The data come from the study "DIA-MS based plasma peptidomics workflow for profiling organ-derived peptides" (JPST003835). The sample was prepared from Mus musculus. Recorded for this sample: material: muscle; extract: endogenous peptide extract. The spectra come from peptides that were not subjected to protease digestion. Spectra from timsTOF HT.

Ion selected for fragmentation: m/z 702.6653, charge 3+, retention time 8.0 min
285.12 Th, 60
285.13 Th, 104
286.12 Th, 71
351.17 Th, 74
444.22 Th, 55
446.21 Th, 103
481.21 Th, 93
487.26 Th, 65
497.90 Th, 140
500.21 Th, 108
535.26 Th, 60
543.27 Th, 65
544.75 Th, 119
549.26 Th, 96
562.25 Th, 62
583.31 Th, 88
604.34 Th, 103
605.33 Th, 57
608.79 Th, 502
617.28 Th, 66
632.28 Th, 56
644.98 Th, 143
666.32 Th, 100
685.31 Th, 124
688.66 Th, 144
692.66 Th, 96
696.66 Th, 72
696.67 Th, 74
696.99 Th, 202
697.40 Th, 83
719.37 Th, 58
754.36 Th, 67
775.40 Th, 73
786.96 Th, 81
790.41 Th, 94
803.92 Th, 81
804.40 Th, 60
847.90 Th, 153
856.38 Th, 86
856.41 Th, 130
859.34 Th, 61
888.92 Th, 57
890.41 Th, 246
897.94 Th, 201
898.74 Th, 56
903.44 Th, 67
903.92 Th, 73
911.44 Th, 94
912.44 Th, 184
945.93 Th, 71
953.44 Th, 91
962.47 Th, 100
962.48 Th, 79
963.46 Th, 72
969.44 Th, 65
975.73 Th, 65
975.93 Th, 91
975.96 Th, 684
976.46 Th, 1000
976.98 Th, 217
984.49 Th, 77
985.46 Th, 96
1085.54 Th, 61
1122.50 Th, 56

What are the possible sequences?
RVYGQGGGDMTQTRVSQEH, probability 99%

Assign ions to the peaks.
285.12 y(2), 351.17 b(7)-NH3²⁺, 500.21 y(4), 543.27 y(9)²⁺, 608.79 y(10)²⁺, 617.28 b(12)-NH3²⁺, 666.32 y(11)²⁺, 696.66 parent-H2O³⁺, 696.99 parent-NH3³⁺, 754.36 b(14)²⁺, 856.41 y(7), 890.41 b(9), 911.44 b(17)²⁺, 975.96 b(18)²⁺, 976.46 b(18)²⁺ M+1, 984.49 y(8), 1085.54 y(9), 1122.50 b(11)